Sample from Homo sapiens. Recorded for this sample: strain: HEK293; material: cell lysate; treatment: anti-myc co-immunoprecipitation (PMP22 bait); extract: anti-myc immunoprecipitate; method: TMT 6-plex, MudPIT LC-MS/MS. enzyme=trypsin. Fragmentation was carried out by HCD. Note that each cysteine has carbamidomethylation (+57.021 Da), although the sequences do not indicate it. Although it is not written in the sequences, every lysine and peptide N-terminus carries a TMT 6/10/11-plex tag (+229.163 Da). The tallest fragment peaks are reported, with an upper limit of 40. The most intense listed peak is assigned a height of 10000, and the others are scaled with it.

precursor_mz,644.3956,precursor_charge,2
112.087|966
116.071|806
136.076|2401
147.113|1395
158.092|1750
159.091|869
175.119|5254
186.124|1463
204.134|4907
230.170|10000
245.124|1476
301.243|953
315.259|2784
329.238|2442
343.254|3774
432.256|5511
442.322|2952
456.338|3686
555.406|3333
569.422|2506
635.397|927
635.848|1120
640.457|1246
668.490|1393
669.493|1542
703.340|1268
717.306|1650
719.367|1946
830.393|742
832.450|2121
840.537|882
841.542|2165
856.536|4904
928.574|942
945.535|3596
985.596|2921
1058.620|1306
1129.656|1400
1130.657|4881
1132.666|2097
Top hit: ILIATDVASR
Est. probability: 0.65
Other candidates: ILLATDVASR (prob. 0.35)
Leucine and isoleucine cannot be told apart here.
Assigned peaks for the leading candidate: {"imm(R-NH3)": 112.087, "y1-NH3": 158.092, "y1": 175.119, "whole tag": 230.170, "y2-NH3": 245.124, "a1": 315.259, "b1": 343.254, "y4": 432.256, "b2": 456.338, "b3": 569.422, "b4": 640.457, "y7": 719.367, "y8": 832.450, "b6": 856.536, "y9": 945.535}